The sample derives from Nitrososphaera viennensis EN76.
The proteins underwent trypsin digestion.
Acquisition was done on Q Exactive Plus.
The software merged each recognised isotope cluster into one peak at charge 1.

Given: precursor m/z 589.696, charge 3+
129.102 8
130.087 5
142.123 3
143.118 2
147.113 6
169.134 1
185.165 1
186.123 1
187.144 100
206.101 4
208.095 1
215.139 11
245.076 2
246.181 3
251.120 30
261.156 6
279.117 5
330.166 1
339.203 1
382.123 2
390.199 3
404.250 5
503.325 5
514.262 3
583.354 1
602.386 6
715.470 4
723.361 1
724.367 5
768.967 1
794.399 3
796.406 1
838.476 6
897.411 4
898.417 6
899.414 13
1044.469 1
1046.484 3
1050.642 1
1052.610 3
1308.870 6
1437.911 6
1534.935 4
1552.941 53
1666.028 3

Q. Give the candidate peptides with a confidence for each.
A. TIDELRPVKIVVGTVK
Estimated probability: 0.99
Could also be: -

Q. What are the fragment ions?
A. y1 at 147.11, y2 at 246.18, y4 at 404.25, y6 at 602.39, y7 at 715.47, y12 at 1308.87, y13 at 1437.91, y14 at 1552.94, y15 at 1666.03, b2 at 215.14, b3 at 330.17, b9 at 1052.61, b10++ at 583.35, y1-H2O at 129.10, y1-NH3 at 130.09, y14-H2O at 1534.94, a2 at 187.14, internal DE at 245.08, internal DELR at 514.26

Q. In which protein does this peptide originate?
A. Exosome complex component Rrp41 (ecx1, A0A060HEZ9), residues 19 to 34.